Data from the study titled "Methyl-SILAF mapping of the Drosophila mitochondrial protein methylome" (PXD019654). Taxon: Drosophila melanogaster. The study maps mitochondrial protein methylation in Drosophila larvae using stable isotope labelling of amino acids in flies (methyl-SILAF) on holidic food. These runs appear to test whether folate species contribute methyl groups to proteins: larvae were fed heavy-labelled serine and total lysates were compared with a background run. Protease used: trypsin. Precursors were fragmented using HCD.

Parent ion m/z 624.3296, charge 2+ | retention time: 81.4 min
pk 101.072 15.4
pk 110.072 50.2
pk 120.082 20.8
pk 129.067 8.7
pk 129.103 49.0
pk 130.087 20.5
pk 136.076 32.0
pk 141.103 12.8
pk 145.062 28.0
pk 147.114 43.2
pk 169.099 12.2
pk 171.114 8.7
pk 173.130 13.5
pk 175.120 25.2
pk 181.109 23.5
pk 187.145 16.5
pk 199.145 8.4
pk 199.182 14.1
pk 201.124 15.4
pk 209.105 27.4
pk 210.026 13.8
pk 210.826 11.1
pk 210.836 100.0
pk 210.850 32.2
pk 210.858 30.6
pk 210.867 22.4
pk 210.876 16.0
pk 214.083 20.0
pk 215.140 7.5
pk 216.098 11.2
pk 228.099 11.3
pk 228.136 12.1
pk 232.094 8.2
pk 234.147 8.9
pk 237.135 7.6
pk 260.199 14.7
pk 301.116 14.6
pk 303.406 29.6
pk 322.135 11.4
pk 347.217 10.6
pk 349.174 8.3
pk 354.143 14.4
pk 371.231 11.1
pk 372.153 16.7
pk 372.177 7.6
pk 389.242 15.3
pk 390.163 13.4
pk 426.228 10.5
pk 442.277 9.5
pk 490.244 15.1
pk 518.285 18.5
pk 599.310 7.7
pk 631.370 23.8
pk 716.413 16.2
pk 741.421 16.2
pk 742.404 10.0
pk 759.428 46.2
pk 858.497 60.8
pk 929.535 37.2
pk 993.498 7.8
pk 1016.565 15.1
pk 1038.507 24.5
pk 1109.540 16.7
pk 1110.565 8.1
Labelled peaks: y1 147.114; y2 260.199; y3 389.242; y4 518.285; y5 631.370; y6 759.428; y7 858.497; y8 929.535; y9 1016.565; b2 145.062; b3 232.094; b5 390.163; y1-H2O 129.103; y1-NH3 130.087; y3-H2O 371.231; y6-H2O 741.421; y6-NH3 742.404; b3-H2O 214.083; b4-H2O 301.116; b5-H2O 372.153; int(LEE) 372.177; immonium Q 101.072
Putative peptide: SGSSAVQLEELK, confident
PTMs: none
Bonds covered: 10 of 11
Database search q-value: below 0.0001
Protein: Serine--tRNA synthetase-like protein Slimp (Slimp, Q95T19)
Protein positions: 105-116
Taxon: Drosophila melanogaster
Neutral mass: 1246.645 Da
Residues whose order the peaks leave open: S1-G2